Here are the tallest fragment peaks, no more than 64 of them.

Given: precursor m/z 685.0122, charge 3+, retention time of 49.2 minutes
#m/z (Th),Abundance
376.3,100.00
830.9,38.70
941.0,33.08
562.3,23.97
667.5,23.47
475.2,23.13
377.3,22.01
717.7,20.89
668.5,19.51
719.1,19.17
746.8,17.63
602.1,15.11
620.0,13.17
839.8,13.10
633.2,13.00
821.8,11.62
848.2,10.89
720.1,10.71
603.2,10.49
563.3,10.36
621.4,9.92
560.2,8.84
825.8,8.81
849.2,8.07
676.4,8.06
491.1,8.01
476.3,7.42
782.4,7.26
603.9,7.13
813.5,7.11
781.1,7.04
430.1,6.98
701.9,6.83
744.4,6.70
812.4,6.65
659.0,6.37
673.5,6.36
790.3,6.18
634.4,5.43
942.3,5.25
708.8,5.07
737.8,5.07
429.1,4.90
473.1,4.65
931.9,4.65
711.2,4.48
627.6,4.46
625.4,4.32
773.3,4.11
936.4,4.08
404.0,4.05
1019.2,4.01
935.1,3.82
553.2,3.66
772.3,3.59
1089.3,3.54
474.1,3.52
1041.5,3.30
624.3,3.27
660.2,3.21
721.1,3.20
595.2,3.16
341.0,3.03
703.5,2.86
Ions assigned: 376.3 is y1 +K[TMT6plex]; 475.2 is y2 +V; 562.3 is y3 +S; 633.2 is y4 +A; 560.2 is y9^2; 717.7 is y12^2 +VES; 825.8 is y14^2 +SE; 404.0 is b3 +[Acetyl]-MDD; 491.1 is b4 +S; 620.0 is b5 +E; 719.1 is b6 +V; 848.2 is b7 +E; 935.1 is b8 +S; 746.8 is b14^2; 839.8 is b16^2 +SV; 602.1 is b5-18; 1089.3 is b10-18; 830.9 is b16-18^2 or b16-17^2; 377.3 is y1+i; 476.3 is y2+i; 563.3 is y3+i; 634.4 is y4+i; 720.1 is b6+i
Likeliest peptide: [Acetyl]-MDDSEVESTASILASVK[TMT6plex] (prob. 99%)
Modified residues: acetylation on the N-terminus and a TMT 6/10/11-plex tag on K17
Formula: C83[13C]4H146N19[15N]O34S
Cleavages seen: 10 of 16
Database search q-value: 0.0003
Source protein: Catenin delta-1 (CTNND1, O60716)
Position in protein: 1-17
Species: Homo sapiens
Measured neutral mass: 2052.015 Da
Stretches of unproven order: M1-D3, T9-L13

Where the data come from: Species: Homo sapiens. Experimental condition: material: cells (streptavidin-enriched proximity-labeled proteins); genotype: doxycycline-inducible AT1R-APEX overexpression; extract: biotin-streptavidin enrichment; method: TMT multiplexed labeling, Orbitrap. The protease here was trypsin. Tandem mass spectra were obtained by CID. Fragments were measured at unit resolution, so match them within 0.5 m/z.